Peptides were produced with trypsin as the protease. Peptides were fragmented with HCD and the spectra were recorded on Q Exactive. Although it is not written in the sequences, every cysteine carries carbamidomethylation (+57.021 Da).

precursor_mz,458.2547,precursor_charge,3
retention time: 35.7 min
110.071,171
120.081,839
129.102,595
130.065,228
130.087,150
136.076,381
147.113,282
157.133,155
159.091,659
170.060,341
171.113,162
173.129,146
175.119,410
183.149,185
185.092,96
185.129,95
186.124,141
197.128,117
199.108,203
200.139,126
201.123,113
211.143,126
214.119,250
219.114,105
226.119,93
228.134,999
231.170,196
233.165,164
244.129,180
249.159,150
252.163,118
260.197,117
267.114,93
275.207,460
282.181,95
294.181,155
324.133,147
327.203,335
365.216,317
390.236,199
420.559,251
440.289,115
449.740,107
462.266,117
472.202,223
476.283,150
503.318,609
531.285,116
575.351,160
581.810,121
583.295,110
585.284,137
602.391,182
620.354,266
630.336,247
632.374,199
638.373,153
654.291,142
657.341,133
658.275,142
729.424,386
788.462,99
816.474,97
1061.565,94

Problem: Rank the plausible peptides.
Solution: LPTSADWVLDKK
Certainty: 0.99
Other candidates: none

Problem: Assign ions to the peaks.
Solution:
147.113: y1
275.207: y2
390.236: y3
503.318: y4
252.163: y4^2+
602.391: y5
788.462: y6
1061.565: y9
531.285: y9^2+
581.810: y10^2+
630.336: y11^2+
420.559: y11^3+
211.143: b2
585.284: b6
129.102: y1-18
130.087: y1-17
294.181: b3-18
183.149: a2
472.202: int(PTSAD)
159.091: immonium W